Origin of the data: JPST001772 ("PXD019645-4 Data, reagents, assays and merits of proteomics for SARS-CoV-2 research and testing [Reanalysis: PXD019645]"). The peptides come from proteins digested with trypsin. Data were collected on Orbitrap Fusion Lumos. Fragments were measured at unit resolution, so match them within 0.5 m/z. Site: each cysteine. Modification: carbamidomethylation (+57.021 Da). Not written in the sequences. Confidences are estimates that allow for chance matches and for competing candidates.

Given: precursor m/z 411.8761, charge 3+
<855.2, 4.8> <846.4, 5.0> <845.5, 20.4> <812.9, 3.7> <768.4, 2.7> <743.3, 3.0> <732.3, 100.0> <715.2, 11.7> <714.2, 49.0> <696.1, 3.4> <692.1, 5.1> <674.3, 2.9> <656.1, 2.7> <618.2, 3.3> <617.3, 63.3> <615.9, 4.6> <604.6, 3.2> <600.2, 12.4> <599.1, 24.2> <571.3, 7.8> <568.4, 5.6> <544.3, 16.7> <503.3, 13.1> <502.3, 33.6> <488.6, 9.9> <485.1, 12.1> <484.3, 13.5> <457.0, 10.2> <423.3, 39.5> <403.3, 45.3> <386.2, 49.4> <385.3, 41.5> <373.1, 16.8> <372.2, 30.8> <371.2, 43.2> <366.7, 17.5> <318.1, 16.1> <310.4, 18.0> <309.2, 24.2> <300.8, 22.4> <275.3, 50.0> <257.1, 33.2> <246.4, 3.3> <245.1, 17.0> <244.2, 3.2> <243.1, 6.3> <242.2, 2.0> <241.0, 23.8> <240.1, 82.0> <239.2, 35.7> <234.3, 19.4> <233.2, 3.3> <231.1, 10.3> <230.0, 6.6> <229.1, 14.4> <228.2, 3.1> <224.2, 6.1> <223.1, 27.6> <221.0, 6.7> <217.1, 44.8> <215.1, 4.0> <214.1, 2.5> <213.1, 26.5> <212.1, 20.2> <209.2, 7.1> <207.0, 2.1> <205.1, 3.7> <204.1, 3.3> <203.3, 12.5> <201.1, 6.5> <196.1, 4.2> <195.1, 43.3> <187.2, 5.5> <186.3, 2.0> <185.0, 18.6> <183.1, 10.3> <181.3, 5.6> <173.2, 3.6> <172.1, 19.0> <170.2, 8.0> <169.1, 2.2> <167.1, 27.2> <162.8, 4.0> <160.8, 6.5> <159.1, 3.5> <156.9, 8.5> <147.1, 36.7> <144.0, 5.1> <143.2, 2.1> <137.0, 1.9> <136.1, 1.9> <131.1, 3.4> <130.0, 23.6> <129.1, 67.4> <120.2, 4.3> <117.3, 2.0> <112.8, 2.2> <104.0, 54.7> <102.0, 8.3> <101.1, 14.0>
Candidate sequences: {"QEMLDDVQKK": 0.98}
Mods: none
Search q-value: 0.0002
Observed mass: 1232.606 Da
Matched peaks: 732.3 (b6 or y6); 240.1 (b2-H2O); 129.1 (y1-H2O); 617.3 (y5 or b5); 104.0 (M immonium); 275.3 (y2); 403.3 (y3); 371.2 (b3-H2O); 385.3 (y3-H2O); 423.3 (y7(2+)); 147.1 (y1); 502.3 (y4 or b4); 257.1 (y2-H2O); 309.2 (y5(2+) or b5(2+)); 845.5 (y7); 366.7 (y6(2+) or b6(2+)); 245.1 (y6(3+)); 544.3 (b9(2+) or y9-H2O(2+)); 101.1 (a1); 484.3 (b4-H2O or y4-H2O); 846.4 (y7+i)